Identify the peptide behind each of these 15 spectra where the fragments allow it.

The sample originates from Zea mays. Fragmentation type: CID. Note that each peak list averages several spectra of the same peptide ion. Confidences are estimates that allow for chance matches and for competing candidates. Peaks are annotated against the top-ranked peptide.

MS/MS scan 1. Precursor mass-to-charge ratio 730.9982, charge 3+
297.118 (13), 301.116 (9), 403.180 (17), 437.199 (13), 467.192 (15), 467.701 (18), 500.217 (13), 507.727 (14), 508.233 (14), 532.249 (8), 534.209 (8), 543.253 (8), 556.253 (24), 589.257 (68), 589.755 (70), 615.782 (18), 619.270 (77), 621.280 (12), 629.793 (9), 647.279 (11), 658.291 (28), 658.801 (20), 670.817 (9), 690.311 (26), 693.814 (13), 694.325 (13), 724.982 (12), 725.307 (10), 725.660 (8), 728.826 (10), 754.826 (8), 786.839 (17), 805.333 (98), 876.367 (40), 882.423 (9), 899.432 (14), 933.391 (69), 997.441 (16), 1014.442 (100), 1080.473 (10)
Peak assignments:
403.180: y7^2
467.192: y9^2
467.701: y9^2 M+1
500.217: b4
507.727: b10^2
508.233: b10^2 M+1
532.249: y4
556.253: b11^2
589.257: y11^2
589.755: y11^2 M+1
619.270: y5
621.280: b12-NH3^2
629.793: b12^2
658.291: b13^2
658.801: b13^2 M+1
690.311: y6
693.814: b14^2
694.325: b14^2 M+1
724.982: precursor-H2O^3
725.307: precursor-NH3^3
786.839: b16^2
805.333: y7
876.367: y8
882.423: b9-NH3
899.432: b9
933.391: y9
997.441: b10-NH3
1014.442: b10
1080.473: y10
Possible identities:
  AYQHALGGTDPFGAN[Deamidated]ASNENR 99%
Formula: C92H135N29O34
Monoisotopic mass: 2189.9726 Da

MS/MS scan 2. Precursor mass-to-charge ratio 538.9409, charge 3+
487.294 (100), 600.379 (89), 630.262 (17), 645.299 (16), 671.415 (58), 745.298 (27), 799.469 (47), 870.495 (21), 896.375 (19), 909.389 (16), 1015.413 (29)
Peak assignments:
487.294: y4
600.379: y5
630.262: b6
671.415: y6
745.298: b7
799.469: y7
870.495: y8
1015.413: b10
Possible identities:
  ADDLNTDAQALQALR 90%
Formula: C66H111N21O26
Monoisotopic mass: 1613.8009 Da

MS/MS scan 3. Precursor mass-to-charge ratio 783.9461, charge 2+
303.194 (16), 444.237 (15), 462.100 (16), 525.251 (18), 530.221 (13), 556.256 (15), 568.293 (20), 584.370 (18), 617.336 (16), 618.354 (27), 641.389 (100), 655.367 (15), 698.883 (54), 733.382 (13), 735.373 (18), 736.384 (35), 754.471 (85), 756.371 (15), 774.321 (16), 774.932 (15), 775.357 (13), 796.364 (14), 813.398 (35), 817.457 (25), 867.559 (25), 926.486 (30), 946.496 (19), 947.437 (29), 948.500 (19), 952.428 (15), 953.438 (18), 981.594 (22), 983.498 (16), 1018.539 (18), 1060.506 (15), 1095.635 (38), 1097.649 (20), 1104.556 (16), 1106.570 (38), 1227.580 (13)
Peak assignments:
584.370: y6
641.389: y7
655.367: y13^2
698.883: y14^2
754.471: y8
774.932: precursor-H2O^2
796.364: b8-NH3
813.398: b8
867.559: y9
926.486: b9
981.594: y10
983.498: b10
1095.635: y11
Possible identities:
  AVSN[Deamidated]VNNIIGPAIVGK 98%
Formula: C69H119N19O22
Monoisotopic mass: 1565.8777 Da
Protein match: Enolase 1 (ENO1, P26301)

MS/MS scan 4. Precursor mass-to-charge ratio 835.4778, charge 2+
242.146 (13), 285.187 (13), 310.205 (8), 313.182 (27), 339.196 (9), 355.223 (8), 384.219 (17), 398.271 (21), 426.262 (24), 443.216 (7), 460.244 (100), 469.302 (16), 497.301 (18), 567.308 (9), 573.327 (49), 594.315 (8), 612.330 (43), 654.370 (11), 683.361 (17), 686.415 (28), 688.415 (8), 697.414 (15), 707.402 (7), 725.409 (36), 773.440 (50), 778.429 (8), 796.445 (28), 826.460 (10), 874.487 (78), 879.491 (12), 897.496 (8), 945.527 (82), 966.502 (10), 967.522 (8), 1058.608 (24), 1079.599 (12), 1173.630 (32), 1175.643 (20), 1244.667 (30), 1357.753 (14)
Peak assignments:
242.146: b3
285.187: a4
313.182: b4
355.223: internal GLAL
398.271: a5
426.262: b5
443.216: y4-NH3
460.244: y4
469.302: a6
497.301: b6
573.327: y5
594.315: b7-H2O
612.330: b7
686.415: y6
697.414: a8
707.402: b8-H2O
725.409: b8
773.440: y7
778.429: b9-H2O
796.445: b9
826.460: precursor-H2O^2
874.487: y8
897.496: b10
945.527: y9
1058.608: y10
1079.599: b12-H2O
1173.630: y11
1244.667: y12
1357.753: y13
Possible identities:
  AGLALADLATSILPSTR 99%
Formula: C73H128N20O24
Monoisotopic mass: 1668.9410 Da

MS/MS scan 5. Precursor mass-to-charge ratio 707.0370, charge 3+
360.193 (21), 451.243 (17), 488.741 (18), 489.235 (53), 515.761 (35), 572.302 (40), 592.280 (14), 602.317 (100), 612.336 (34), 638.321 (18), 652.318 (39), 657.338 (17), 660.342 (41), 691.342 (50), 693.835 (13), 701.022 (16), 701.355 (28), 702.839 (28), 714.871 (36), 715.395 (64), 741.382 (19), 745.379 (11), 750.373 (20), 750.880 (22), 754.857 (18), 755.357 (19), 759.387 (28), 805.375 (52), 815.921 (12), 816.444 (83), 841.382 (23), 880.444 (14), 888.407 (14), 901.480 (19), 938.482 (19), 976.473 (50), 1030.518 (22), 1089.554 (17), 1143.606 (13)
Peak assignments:
360.193: y3
451.243: b8^2
488.741: y8^2
489.235: y4
515.761: b9^2
572.302: b10^2
592.280: b5
602.317: y5
652.318: b11^2
657.338: y11-H2O^2
691.342: b6
693.835: b12-H2O^2
701.022: precursor-H2O^3
701.355: precursor-NH3^3
702.839: b12^2
714.871: y12^2
715.395: y6
750.373: b13-H2O^2
750.880: b13-NH3^2
759.387: b13^2
815.921: b14^2
816.444: y7
880.444: b15^2
901.480: b8
938.482: y16^2
976.473: y8
1030.518: b9
1089.554: y9
1143.606: b10
Possible identities:
  DKPNHVPIELC[Carbamidomethyl]TLLEGQR 99%
Formula: C91H151N27O29S
Monoisotopic mass: 2118.0892 Da

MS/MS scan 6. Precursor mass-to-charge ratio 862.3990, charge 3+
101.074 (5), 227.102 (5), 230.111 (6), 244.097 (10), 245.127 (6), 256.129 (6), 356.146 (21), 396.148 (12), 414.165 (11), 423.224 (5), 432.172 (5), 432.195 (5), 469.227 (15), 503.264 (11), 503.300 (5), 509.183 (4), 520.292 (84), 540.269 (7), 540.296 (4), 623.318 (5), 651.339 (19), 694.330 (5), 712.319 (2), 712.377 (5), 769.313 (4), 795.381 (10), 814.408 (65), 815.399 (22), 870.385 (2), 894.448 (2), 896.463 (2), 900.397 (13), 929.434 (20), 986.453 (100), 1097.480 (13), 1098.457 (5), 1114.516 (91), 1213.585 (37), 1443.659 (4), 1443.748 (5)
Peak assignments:
101.074: a2
227.102: internal PE
244.097: b3
356.146: internal PEE
414.165: b5-H2O
432.172: b5
503.264: y4-NH3
520.292: y4
540.269: internal PEELA
651.339: y5
769.313: b8-H2O
814.408: y6
815.399: y6 M+1
900.397: b9
929.434: y7
986.453: y8
1097.480: y9-NH3
1114.516: y9
1213.585: y10
Possible identities:
  AGDSTPEELATATQVQGDYMPFTR 90%
Formula: C110H169N29O41S
Monoisotopic mass: 2584.1751 Da

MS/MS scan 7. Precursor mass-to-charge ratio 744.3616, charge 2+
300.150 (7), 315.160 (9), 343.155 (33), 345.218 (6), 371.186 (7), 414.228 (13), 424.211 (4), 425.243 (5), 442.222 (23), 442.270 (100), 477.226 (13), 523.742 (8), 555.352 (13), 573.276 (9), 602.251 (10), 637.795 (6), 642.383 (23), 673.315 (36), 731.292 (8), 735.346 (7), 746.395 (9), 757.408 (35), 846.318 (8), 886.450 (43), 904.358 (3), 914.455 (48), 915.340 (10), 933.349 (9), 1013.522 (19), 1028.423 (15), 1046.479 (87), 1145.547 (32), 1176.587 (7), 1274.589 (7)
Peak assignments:
300.150: internal AEV
315.160: a4
343.155: b4
345.218: y3
371.186: internal AAEV
414.228: a5
424.211: b5-H2O
425.243: y4-NH3
442.222: b5
442.270: y4
523.742: y9^2
555.352: y5
573.276: y10^2
602.251: b6
637.795: y11^2
642.383: y6
673.315: y12^2
731.292: b7
735.346: precursor-H2O^2
757.408: y7
846.318: b8
886.450: y8
915.340: b9-H2O
933.349: b9
1028.423: b10-H2O
1046.479: y9
1145.547: y10
1274.589: y11
Possible identities:
  AAAEVC[Carbamidomethyl]EDSIPGLR 99%
Formula: C61H102N18O23S
Monoisotopic mass: 1486.7086 Da

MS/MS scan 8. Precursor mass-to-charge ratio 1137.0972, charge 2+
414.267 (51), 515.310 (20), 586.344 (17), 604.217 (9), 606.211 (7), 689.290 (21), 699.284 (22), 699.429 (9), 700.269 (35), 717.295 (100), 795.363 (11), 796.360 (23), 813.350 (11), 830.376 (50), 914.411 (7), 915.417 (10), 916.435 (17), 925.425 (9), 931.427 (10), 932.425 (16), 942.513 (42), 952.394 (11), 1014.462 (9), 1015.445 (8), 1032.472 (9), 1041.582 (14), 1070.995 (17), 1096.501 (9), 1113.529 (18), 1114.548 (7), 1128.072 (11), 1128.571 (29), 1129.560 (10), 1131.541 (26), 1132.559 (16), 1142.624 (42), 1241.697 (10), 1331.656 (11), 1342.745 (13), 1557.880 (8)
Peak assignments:
414.267: y4
515.310: y5
586.344: y6
604.217: b6
699.284: b7-H2O
699.429: y7
700.269: b7-NH3
717.295: b7
813.350: b8-NH3
830.376: b8
914.411: b9-NH3
931.427: b9
942.513: y9
1014.462: b10-H2O
1015.445: b10-NH3
1032.472: b10
1041.582: y10
1113.529: b11-H2O
1114.548: b11-H2O M+1
1128.072: precursor-H2O^2
1128.571: precursor-NH3^2
1131.541: b11
1132.559: b11 M+1
1142.624: y11
1241.697: y12
1331.656: b13
1342.745: y13
Possible identities:
  AN[Deamidated]SESNIITTVTVNEIATPGLK 65%
  ANSESN[Deamidated]IITTVTVNEIATPGLK 35%

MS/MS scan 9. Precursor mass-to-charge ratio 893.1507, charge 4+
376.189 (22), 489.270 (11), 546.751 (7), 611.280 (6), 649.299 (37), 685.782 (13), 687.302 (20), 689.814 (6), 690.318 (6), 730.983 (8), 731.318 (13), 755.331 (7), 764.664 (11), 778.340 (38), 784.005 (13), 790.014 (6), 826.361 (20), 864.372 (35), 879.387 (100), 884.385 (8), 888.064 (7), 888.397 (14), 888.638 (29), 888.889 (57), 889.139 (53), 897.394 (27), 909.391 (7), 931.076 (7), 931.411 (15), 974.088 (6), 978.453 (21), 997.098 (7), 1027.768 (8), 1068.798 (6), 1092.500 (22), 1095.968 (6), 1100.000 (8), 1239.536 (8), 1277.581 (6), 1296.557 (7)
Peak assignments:
376.189: y4
489.270: y5
546.751: y10^2
649.299: y6
685.782: b12^2
687.302: b19^3
730.983: b20^3
731.318: b20^3 M+1
764.664: b21^3
778.340: y7
879.387: y8
888.638: precursor-H2O^4
888.889: precursor-NH3^4
889.139: precursor-NH3^4 M+1
909.391: b17^2
931.411: b26^3
978.453: y9
1027.768: b28^3
1068.798: y30^3
1092.500: y10
1095.968: b20^2
1239.536: b23^2
1296.557: b24^2
Possible identities:
  AFFDVHDQEGSHPGGVHLEMTGQ[Deamidated]NVTEC[Carbamidomethyl]IGGSR 45%
  AFFDVHDQ[Deamidated]EGSHPGGVHLEMTGQNVTEC[Carbamidomethyl]IGGSR 45%
  another sequence or form 10%

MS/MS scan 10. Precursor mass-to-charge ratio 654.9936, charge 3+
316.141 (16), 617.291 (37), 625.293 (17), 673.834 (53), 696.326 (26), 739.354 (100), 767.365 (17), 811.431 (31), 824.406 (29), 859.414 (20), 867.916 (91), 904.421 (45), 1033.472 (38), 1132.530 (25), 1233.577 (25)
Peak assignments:
617.291: b6
625.293: y5
673.834: y12^2
696.326: y6
739.354: y13^2
767.365: y7
824.406: y15^2
859.414: y16-NH3^2
867.916: y16^2
904.421: y8
1033.472: y9
1132.530: y10
1233.577: y11
Possible identities:
  DLSGIMITVEHAAFMAEK 99%
Formula: C86H139N21O27S2
Monoisotopic mass: 1961.9591 Da

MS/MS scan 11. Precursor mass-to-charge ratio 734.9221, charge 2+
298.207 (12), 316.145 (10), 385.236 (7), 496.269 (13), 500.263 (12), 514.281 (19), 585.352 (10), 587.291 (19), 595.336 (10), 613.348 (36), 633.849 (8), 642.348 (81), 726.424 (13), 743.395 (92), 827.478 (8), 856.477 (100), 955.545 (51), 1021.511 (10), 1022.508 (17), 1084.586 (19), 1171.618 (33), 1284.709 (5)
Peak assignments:
298.207: b3
316.145: internal SEV
385.236: b4
496.269: b5-H2O
514.281: b5
585.352: a6
595.336: b6-H2O
613.348: b6
633.849: y12-H2O^2
642.348: y6
726.424: b7
743.395: y7
827.478: b8
856.477: y8
955.545: y9
1084.586: y10
1171.618: y11
1284.709: y12
Possible identities:
  ALLSEVITPEVAAR 99%
Formula: C65H113N17O21
Monoisotopic mass: 1467.8297 Da

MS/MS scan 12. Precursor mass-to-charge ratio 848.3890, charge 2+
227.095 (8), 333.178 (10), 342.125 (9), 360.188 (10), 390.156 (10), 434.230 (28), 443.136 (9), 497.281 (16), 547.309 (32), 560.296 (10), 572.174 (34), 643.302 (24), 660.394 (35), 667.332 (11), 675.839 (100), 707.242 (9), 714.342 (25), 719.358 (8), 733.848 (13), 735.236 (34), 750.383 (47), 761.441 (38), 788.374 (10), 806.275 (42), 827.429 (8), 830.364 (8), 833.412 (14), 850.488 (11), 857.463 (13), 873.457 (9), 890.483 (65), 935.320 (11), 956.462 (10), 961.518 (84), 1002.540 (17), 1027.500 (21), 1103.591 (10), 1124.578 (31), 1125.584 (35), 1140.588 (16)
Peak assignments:
227.095: internal PE
342.125: internal DPE
390.156: internal PEY
434.230: y4
443.136: b4
547.309: y5
572.174: b5
660.394: y6
667.332: y12-NH3^2
675.839: y12^2
707.242: a6
735.236: b6
761.441: y7
806.275: b7
873.457: y8-NH3
890.483: y8
935.320: b8
961.518: y9
1124.578: y10
1125.584: y10 M+1
Possible identities:
  DDDPEYAETLLTSAR 99%
Formula: C71H110N18O30
Monoisotopic mass: 1694.7635 Da

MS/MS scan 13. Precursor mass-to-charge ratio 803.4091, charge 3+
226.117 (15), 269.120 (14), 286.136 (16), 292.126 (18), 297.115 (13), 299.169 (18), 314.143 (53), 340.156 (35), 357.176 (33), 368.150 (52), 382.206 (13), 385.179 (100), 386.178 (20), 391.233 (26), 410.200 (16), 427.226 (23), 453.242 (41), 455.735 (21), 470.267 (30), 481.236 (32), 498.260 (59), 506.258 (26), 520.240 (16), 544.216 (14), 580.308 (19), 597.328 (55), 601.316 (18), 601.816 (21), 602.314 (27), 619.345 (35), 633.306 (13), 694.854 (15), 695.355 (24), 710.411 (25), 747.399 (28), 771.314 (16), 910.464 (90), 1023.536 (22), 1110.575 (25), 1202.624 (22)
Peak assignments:
292.126: internal YQ
297.115: b4-NH3
299.169: internal NAI
314.143: b4
357.176: internal QLD
368.150: b5-NH3
385.179: b5
386.178: b5 M+1
391.233: y3
455.735: y7^2
470.267: a6
481.236: b6-NH3
498.260: b6
506.258: y4
520.240: internal YQLD
580.308: b7-NH3
597.328: b7
602.314: y5-NH3
619.345: y5
710.411: b8
747.399: y6
910.464: y7
1023.536: y8
1110.575: y9
Possible identities:
  AGANAIVIDSSQGNSIYQLDMIK 99%
Formula: C103H170N28O36S
Monoisotopic mass: 2407.2053 Da

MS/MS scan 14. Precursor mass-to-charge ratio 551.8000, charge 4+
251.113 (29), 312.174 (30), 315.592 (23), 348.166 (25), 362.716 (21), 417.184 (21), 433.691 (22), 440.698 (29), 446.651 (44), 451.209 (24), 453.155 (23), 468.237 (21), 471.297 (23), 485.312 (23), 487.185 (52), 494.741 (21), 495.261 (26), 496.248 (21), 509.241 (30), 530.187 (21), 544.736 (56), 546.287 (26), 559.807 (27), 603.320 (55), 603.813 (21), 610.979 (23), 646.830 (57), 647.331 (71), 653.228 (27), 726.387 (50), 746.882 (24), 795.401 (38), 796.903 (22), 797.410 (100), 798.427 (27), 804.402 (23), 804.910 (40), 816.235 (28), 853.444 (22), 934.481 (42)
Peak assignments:
312.174: y2
559.807: y10^2
603.320: y11^2
603.813: y11^2 M+1
646.830: y12^2
647.331: y12^2 M+1
726.387: y6
746.882: y14^2
795.401: y15-NH3^2
797.410: y7
798.427: y7 M+1
853.444: y16^2
934.481: y8
Possible identities:
  AGLVSAVNSLSSAIHALVSDHR 90%
Formula: C94H158N30O31
Monoisotopic mass: 2203.1709 Da

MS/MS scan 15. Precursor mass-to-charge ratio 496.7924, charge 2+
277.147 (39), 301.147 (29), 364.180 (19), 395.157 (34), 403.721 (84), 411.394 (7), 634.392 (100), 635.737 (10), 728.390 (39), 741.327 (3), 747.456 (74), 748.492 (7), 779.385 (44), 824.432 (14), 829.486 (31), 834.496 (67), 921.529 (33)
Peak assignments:
634.392: y5
747.456: y6
834.496: y7
921.529: y8
Possible identities:
  ASSLYVKPK 99%
Formula: C46H77N11O13
Monoisotopic mass: 991.5702 Da